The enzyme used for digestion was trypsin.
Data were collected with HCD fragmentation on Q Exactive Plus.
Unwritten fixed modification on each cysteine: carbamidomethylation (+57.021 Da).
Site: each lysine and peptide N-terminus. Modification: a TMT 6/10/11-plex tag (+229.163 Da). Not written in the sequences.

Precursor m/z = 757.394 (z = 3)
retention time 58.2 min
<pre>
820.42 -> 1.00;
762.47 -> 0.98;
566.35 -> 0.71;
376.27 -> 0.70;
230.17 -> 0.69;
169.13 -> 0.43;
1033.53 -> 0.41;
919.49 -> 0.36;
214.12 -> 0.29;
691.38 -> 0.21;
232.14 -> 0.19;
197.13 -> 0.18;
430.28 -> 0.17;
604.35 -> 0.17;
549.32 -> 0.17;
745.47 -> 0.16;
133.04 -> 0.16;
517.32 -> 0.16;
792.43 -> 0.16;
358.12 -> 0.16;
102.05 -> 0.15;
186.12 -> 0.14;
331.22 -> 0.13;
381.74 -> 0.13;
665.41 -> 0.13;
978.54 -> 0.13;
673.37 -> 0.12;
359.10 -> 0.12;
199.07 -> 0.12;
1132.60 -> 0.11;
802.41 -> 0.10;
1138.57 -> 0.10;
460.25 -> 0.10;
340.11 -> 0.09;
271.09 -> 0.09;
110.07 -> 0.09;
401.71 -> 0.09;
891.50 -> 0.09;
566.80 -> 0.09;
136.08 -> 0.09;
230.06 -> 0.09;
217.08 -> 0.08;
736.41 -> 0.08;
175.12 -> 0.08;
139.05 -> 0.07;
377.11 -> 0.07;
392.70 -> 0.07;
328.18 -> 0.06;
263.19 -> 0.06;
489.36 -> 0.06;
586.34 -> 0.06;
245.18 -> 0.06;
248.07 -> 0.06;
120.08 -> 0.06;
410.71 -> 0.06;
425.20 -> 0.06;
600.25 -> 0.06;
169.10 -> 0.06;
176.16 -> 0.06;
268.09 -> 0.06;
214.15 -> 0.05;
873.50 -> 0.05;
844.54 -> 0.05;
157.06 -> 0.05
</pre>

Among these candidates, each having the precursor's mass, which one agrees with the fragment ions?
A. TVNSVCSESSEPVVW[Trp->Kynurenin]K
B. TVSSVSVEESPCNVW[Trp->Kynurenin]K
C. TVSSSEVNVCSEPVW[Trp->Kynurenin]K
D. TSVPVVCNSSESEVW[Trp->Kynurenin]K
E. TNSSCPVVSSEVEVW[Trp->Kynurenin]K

Best fit: C

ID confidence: fairly high
Peak assignments: y1 at 376.27; y2 at 566.35; y3 at 665.41; y4 at 762.47; y4++ at 381.74; y5 at 891.50; y6 at 978.54; y7 at 1138.57; b1 at 331.22; b2 at 430.28; b3 at 517.32; b4 at 604.35; b5 at 691.38; b6 at 820.42; b7 at 919.49; b8 at 1033.53; b9 at 1132.60; y2-NH3 at 549.32; y5-H2O at 873.50; b4-H2O at 586.34; b5-H2O at 673.37; b6-H2O at 802.41; a6 at 792.43; int(PV-CO) at 169.13; int(VN-CO) at 186.12; int(PV) at 197.13; int(SE-H2O) at 199.07; int(VN) at 214.12; int(SE) at 217.08; int(CS-H2O) at 230.06; int(CS) at 248.07; int(CSE-H2O) at 359.10; int(CSE) at 377.11; imm E at 102.05; imm C(cam) at 133.04; whole tag at 230.17